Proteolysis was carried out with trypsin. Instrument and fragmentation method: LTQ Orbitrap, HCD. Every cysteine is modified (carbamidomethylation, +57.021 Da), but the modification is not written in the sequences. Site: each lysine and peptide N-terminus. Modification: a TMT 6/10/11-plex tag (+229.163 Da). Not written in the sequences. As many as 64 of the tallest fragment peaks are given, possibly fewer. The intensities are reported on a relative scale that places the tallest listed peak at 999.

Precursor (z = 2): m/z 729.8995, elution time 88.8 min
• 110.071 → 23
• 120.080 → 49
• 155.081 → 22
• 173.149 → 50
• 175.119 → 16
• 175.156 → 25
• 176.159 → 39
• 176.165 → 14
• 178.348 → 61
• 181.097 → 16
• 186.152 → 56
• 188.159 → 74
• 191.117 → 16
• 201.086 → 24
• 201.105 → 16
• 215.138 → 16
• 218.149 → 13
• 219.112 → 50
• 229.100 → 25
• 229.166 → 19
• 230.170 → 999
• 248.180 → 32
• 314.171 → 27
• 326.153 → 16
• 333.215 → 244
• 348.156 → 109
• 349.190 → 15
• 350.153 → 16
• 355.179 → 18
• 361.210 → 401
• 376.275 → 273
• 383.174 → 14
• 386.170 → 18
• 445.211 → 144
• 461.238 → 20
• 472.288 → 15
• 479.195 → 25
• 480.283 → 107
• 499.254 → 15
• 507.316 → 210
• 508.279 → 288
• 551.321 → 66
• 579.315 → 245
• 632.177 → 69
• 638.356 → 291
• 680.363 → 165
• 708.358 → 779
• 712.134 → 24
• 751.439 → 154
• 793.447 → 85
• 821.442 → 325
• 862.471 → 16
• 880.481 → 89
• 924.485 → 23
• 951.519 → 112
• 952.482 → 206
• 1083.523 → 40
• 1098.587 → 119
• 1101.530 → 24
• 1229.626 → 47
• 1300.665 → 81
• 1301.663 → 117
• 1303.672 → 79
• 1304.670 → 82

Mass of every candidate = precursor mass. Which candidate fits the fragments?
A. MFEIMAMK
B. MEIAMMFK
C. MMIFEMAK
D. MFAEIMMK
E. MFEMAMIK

Best fit: D
b and y ion matches: 8 for A, 4 for B, 4 for C, 14 for D and 6 for E.

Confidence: 0.99
Annotation:
230.170,tag ion
708.358,b4
361.210,b1
821.442,b5
638.356,y3
508.279,b2
376.275,y1
579.315,b3
333.215,a1
507.316,y2
952.482,b6
680.363,a4
751.439,y4
445.211,int. AEIM
1098.587,y7
951.519,y6
348.156,int. FAE
480.283,a2
880.481,y5
793.447,a5
551.321,a3
219.112,int. FA
120.080,imm F
1083.523,b7
314.171,int. AEI
201.086,int. AE
924.485,a6
461.238,int. FAEI
191.117,int. FA-CO
862.471,y5-H2O